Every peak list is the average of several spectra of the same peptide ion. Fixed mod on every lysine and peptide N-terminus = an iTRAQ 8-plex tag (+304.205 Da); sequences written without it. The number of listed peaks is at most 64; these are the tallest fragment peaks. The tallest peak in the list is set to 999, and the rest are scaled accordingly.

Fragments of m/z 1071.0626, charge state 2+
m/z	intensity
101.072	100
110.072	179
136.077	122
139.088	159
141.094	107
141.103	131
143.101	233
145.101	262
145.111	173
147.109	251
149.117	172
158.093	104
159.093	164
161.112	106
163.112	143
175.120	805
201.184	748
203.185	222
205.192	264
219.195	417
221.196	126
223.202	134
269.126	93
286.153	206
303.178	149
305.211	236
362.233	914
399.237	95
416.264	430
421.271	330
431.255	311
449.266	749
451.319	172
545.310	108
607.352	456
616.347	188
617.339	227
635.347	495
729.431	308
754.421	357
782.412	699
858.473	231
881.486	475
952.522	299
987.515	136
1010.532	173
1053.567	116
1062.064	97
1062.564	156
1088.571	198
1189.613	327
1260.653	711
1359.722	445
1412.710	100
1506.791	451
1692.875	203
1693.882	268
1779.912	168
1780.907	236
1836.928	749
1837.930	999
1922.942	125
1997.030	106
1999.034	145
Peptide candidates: {"GSWFVATTEELAELQR": "secure"}
PTMs: only the fixed ones
Elemental formula: C89[13C]7H149N24[15N]O30
Calculated mass: 2140.1107 Da
Matched intensity: 65%
From protein: tRNA pseudouridine synthase D (truD, Q57261)
Residues: 231-246
Order not fixed by the main ion series: none
Peak assignments: [(175.120, "y1 +R"), (303.178, "y2 +Q"), (416.264, "y3 +L"), (545.310, "y4 +E"), (616.347, "y5 +A"), (729.431, "y6 +L"), (858.473, "y7 +E"), (987.515, "y8 +E"), (1088.571, "y9 +T"), (1189.613, "y10 +T"), (1260.653, "y11 +A"), (1359.722, "y12 +V"), (1506.791, "y13 +F"), (1692.875, "y14 +W"), (1779.912, "y15 +S"), (362.233, "b1 +G"), (449.266, "b2 +S"), (635.347, "b3 +W"), (782.412, "b4 +F"), (881.486, "b5 +V"), (952.522, "b6 +A"), (1053.567, "b7 +T"), (1412.710, "b10 +TEE"), (158.093, "y1-NH3"), (286.153, "y2-NH3"), (399.237, "y3-NH3"), (431.255, "b2-H2O"), (617.339, "b3-H2O"), (421.271, "a2"), (607.352, "a3"), (754.421, "a4"), (1062.064, "prec-H2O^2"), (1062.564, "prec-NH3^2"), (101.072, "immonium Q"), (159.093, "immonium W"), (305.211, "whole tag"), (1693.882, "y14 isotope"), (1780.907, "y15 isotope")]

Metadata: Biological source: Escherichia coli. Fragment ions were generated by HCD.